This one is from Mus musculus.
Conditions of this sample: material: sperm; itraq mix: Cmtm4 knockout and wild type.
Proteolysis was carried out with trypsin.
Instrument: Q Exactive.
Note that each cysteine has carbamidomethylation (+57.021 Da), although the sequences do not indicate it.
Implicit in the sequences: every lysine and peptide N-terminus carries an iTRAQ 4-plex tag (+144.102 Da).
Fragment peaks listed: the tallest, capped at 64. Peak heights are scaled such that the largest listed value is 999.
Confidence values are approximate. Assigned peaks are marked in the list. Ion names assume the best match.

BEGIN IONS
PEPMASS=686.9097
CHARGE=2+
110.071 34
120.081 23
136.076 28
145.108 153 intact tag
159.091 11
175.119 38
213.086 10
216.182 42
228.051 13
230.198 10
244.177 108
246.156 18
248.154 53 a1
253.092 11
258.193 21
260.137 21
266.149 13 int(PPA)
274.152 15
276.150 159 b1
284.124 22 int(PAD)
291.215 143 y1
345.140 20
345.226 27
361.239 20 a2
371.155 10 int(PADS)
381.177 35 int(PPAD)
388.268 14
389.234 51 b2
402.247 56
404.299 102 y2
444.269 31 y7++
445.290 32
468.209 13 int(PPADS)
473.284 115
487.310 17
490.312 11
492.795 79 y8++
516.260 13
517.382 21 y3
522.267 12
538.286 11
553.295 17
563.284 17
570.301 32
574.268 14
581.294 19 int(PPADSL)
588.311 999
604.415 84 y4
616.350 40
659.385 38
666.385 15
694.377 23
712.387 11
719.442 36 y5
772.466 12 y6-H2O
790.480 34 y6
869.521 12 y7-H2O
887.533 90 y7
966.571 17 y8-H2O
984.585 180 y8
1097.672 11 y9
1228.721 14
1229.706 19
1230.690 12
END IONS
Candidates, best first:
  MIPPADSLLK, probability 0.99
Calculated monoisotopic mass: 1371.8039 Da
Error: +0.7 ppm
Bonds covered: 9 of 9
Source protein: Axonemal dynein light intermediate polypeptide 1 (Dnali1, Q8BVN8)
Residues: 1-10
Residues the ladder does not order: none